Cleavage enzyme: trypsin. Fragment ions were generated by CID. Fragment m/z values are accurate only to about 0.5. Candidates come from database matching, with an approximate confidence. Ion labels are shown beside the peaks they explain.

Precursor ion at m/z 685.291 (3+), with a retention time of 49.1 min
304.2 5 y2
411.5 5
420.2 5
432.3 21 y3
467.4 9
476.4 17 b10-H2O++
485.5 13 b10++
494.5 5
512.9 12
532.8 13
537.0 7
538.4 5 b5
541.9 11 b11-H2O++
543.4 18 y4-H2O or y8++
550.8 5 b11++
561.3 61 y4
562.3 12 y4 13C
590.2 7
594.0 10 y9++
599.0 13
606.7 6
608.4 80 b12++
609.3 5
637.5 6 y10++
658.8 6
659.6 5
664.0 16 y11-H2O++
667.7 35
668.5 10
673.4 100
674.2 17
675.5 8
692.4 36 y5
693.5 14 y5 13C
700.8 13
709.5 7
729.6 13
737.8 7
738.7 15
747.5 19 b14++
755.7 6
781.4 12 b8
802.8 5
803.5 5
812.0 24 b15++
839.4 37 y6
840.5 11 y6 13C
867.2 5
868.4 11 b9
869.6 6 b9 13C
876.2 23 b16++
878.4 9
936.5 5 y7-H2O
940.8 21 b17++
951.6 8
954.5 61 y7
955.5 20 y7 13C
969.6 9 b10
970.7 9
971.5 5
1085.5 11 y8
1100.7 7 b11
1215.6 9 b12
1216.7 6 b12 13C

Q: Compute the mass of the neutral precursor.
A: 2052.851 Da, which is the difference m/z − 1.00728 multiplied by 3.

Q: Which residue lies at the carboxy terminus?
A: Arginine, R.

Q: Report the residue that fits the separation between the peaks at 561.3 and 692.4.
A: Delta = 131.1; match: methionine (M) (residue mass 131.0).

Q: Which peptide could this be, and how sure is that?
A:
* IGETHDGASTMDFMEQER - secure

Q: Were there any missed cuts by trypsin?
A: No missed sites.

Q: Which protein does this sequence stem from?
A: Elongation factor G (fusA, A0A1M5ZRX4, Butyrivibrio fibrisolvens), residues 41 to 58.